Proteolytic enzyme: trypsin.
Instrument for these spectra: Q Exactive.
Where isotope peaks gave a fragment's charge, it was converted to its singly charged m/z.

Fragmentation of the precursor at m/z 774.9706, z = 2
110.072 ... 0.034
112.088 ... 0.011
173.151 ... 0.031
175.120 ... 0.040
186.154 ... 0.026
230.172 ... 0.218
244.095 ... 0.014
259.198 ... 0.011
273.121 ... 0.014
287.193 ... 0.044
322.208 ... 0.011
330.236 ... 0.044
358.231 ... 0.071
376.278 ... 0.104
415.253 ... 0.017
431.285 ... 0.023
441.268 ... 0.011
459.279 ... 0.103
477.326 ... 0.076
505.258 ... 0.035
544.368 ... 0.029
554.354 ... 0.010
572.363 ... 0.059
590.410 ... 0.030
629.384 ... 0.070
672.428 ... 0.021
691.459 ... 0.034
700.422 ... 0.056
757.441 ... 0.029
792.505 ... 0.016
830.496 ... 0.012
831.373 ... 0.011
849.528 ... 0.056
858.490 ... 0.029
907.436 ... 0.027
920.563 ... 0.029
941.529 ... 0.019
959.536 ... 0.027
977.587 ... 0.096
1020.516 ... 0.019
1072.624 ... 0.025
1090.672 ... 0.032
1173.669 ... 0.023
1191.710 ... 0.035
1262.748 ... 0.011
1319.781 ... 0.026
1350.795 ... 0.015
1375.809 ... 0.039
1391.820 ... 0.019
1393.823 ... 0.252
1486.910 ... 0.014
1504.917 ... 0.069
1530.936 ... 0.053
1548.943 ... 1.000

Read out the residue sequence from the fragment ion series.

For the precursor at m/z 774.9706 in charge state 2+, the neutral mass is 1547.927 Da.

y series, reading in from the C-terminus, initial value water plus a proton (19.018):
y1 376.278: +357.260 = K(+229.16)
y2 477.326: +101.048 = T
y3 590.410: +113.084 = L/I
y4 691.459: +101.049 = T
y5 792.505: +101.046 = T
y6 849.528: +57.023 = G
y7 920.563: +71.035 = A
y8 977.587: +57.024 = G
y9 1090.672: +113.085 = L/I
y10 1191.710: +101.038 = T
y11 1262.748: +71.038 = A
Delta (MH+ - last y): 286.19 = G with the terminal +229.16

With a proton (1.007) as the starting point, the b ladder from the N-terminus reads:
b1 287.193: +286.186 = G with the terminal +229.16
b2 358.231: +71.038 = A
b3 459.279: +101.048 = T
b4 572.363: +113.084 = L/I
b5 629.384: +57.021 = G
b6 700.422: +71.038 = A
b7 757.441: +57.019 = G
b8 858.490: +101.049 = T
b9 959.536: +101.046 = T
b10 1072.624: +113.088 = L/I
b11 1173.669: +101.045 = T
(MH+ - H2O) less the final b ion: 357.25 = K(+229.16)

For the matched peptide, [TMT6plex]-GATLGAGTTLTK[TMT6plex], the calculated mass is 1547.929 Da. The steps do not tell L from I, so the letters chosen there are not shown by the ladders.

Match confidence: confident, 99%
Peak identities: tag ion = 230.172, a1 = 259.198, b1 = 287.193, a2 = 330.236, b2 = 358.231, y1 = 376.278, a3 = 431.285, b3-H2O = 441.268, b3 = 459.279, y2 = 477.326, a4 = 544.368, b4-H2O = 554.354, b4 = 572.363, y3 = 590.410, b5 = 629.384, a6 = 672.428, y4 = 691.459, b6 = 700.422, b7 = 757.441, y5 = 792.505, a8 = 830.496, y6 = 849.528, b8 = 858.490, y7 = 920.563, b9-H2O = 941.529, b9 = 959.536, y8 = 977.587, b10 = 1072.624, y9 = 1090.672, b11 = 1173.669, y10 = 1191.710, y11 = 1262.748, precursor = 1548.943